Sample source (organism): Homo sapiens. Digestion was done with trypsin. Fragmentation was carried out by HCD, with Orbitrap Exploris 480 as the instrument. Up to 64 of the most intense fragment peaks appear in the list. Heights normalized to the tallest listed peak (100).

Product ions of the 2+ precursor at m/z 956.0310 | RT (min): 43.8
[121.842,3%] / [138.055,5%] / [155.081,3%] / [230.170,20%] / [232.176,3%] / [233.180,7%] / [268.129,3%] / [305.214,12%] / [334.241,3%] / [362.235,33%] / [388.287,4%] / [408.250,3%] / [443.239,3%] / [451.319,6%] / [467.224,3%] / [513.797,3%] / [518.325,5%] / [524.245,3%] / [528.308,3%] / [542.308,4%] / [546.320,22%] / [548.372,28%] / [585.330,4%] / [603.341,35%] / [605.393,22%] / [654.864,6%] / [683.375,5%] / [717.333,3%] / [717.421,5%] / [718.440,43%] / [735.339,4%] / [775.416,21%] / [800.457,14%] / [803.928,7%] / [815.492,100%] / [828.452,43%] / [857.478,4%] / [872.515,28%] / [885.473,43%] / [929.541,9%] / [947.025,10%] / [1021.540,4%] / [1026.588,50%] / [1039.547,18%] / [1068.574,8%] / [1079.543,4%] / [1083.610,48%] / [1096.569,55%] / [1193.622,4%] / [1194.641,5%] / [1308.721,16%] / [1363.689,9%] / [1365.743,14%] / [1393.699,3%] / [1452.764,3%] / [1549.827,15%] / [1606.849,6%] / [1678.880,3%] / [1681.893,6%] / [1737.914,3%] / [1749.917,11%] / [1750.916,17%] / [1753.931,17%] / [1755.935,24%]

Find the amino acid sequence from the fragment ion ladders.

Precursor record: m/z 956.0310 | charge 2+ | neutral mass 1910.047 Da.

y ladder (C-terminus first), start = water + proton (19.018):
y1 451.319: +432.301 = K(+304.21)
y2 548.372: +97.053 = P
y3 605.393: +57.021 = G
y4 718.440: +113.047 = P(+15.99)
y5 815.492: +97.052 = P
y6 872.515: +57.023 = G
y7 929.541: +57.026 = G
y8 1026.588: +97.047 = P
y9 1083.610: +57.022 = G
y11 1308.721: +225.111 = a gap that may be P + Q (this step gives no order)
y12 1365.743: +57.022 = G
y13 1452.764: +87.021 = S
y14 1549.827: +97.063 = P
What remains between the final y ion and the whole peptide (MH+)? 361.23 = G with the terminal +304.21

b-ion ladder, read starting at the N-terminus, from a single proton (1.007):
b1 362.235: +361.228 = G with the terminal +304.21
b3 546.320: +184.085 = a gap that may be P + S (this step gives no order)
b4 603.341: +57.021 = G
b6 828.452: +225.111 = a gap that may be P + Q (this step gives no order)
b7 885.473: +57.021 = G
b9 1039.547: +154.074 = a gap that may be G + P (this step gives no order)
b10 1096.569: +57.022 = G
b11 1193.622: +97.053 = P
b ion 1363.689: +170.067 = residues not identified by this step
MH+ - H2O - last b ion: 529.36 = a gap that may be K(+304.21) + P (this step gives no order)

So far the sequence reads [TMTpro]-GPSG<gap 225.111>GPGGPP[Oxidation]GPK[TMTpro], with masses in place of the unread parts.

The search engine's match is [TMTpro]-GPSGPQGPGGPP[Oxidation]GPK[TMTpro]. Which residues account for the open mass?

PQ weighs 225.111, for the gap of 225.111.
Peptide mass: 1910.051 Da (calculated).

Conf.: strong
Peak assignments: {"815.492": "y5", "1096.569": "b10", "1026.588": "y8", "1083.610": "y9", "718.440": "y4", "828.452": "b6", "885.473": "b7", "603.341": "b4", "362.235": "b1", "548.372": "y2", "872.515": "y6", "605.393": "y3", "546.320": "b3", "775.416": "y14^2+", "1039.547": "b9", "1308.721": "y11", "1549.827": "y14", "800.457": "a6", "1365.743": "y12", "305.214": "intact tag", "947.025": "prec-H2O^2+", "1363.689": "b13", "929.541": "y7", "1068.574": "a10", "654.864": "y11^2+", "451.319": "y1", "518.325": "a3", "683.375": "y12^2+", "1194.641": "y10-NH3", "542.308": "y9^2+", "1193.622": "b11", "1079.543": "b10-NH3", "1021.540": "b9-H2O", "585.330": "b4-H2O", "857.478": "a7", "528.308": "b3-H2O", "268.129": "GPP[Oxidation] internal", "524.245": "PSGPQG internal", "1452.764": "y13", "513.797": "y8^2+", "334.241": "a1", "467.224": "PSGPQ internal", "155.081": "GP internal"}